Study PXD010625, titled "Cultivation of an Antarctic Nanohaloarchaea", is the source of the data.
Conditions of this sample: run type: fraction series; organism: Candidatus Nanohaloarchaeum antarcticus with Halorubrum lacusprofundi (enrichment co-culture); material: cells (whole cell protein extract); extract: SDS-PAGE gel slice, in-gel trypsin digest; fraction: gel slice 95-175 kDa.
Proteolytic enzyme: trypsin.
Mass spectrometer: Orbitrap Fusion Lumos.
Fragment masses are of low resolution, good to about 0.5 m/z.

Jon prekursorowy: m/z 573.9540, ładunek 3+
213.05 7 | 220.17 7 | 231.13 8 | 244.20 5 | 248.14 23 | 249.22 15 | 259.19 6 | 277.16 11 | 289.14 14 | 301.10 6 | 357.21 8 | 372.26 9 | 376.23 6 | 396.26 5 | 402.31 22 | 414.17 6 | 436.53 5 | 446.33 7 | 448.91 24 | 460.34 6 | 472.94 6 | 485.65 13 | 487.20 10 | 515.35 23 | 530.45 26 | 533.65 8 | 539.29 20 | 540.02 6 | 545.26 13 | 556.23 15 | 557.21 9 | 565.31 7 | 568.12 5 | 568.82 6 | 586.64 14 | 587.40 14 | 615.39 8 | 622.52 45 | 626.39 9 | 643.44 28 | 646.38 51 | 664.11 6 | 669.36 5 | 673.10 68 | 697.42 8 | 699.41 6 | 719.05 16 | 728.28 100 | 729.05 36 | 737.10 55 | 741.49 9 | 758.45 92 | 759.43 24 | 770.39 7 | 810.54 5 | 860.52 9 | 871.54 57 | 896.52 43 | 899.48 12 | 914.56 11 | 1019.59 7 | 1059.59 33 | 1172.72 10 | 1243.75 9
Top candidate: SC[Carbamidomethyl]QTALYHIAEALSR [99%]
Elemental formula: C73H118N22O24S; Theoretical neutral mass: 1718.8410 Da; Mass error: -0.5 ppm; Share of listed intensity explained: 38%; Bond coverage: 9 of 14; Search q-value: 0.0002; Order not fixed by the main ion series: H8-I9, A10-E11, A12-R15
Fragment matches:
ion	m/z
a2	220.17
y2-H2O	244.20
b2	248.14
y3-H2O	357.21
b3	376.23
y4	446.33
y8^2	448.91
y9^2	530.45
y14^3	545.26
prec-H2O^3	568.12
y11^2	622.52
y6	646.38
y12^2	673.10
y13^2	737.10
y7-H2O	741.49
y8	896.52
y9	1059.59
y10	1172.72
y11	1243.75